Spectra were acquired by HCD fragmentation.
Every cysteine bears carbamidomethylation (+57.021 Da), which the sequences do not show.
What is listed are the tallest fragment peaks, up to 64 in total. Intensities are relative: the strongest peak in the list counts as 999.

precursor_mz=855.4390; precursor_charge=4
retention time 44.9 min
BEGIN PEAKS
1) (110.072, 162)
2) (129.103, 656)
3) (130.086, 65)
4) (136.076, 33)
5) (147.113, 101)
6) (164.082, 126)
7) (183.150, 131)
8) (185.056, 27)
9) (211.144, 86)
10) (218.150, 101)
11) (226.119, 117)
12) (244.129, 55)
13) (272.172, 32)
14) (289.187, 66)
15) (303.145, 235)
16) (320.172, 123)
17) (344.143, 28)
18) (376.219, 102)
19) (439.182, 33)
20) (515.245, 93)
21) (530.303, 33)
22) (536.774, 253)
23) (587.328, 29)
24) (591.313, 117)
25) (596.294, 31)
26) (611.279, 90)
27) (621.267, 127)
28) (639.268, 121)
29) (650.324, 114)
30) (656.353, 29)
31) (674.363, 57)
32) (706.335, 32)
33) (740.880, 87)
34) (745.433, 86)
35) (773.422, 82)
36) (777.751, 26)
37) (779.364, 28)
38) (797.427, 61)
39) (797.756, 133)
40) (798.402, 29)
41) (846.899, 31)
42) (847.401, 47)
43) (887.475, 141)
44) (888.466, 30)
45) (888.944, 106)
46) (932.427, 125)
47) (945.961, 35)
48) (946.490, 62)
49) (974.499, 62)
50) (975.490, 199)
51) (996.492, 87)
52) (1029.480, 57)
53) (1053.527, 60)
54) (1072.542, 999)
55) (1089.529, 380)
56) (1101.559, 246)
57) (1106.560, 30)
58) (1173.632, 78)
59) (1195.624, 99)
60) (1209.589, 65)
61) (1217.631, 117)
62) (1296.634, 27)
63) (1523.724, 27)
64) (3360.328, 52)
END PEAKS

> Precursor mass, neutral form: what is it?
3417.727 Da; that is (m/z − 1.00728) times 4.

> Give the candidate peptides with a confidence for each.
YRPLGSVNSDKPLTNPRPPSVGGPPEDSGASAAK
Probability: 99%

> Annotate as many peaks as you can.
129.103 = y1-H2O, 130.086 = y1-NH3, 136.076 = imm Y, 147.113 = y1, 183.150 = internal PL-CO, 211.144 = internal PL, 218.150 = y2, 244.129 = y6-NH3++, 289.187 = y3, 303.145 = b2-NH3, 320.172 = b2, 376.219 = y4, 439.182 = internal PPED, 515.245 = y11++, 530.303 = b4, 587.328 = b5, 591.313 = y7, 656.353 = b6-H2O, 674.363 = b6, 706.335 = y8, 745.433 = a7, 773.422 = b7, 797.427 = b23+++, 797.756 = b23+++ M+1, 887.475 = b8, 888.944 = y19++, 932.427 = y10, 945.961 = y20++, 974.499 = b9, 996.492 = y21++, 1029.480 = y11, 1089.529 = b10, 1101.559 = y23++, 1195.624 = b23++, 1217.631 = b11, 1523.724 = y17

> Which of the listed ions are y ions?
y1, y2, y3, y4, y7, y8, y10, y11, y17, y19, y20, y21 and y23.

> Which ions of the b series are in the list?
b2, b4, b5, b6, b7, b8, b9, b10, b11 and b23.

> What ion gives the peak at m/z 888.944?
The m/z 888.944 peak is y19++, meaning the last 19 residues (PRPPSVGGPPEDSGASAAK), charge 2+.

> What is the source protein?
PALM2-AKAP2 fusion protein (PALM2AKAP2, Q9Y2D5), residues 587 to 620.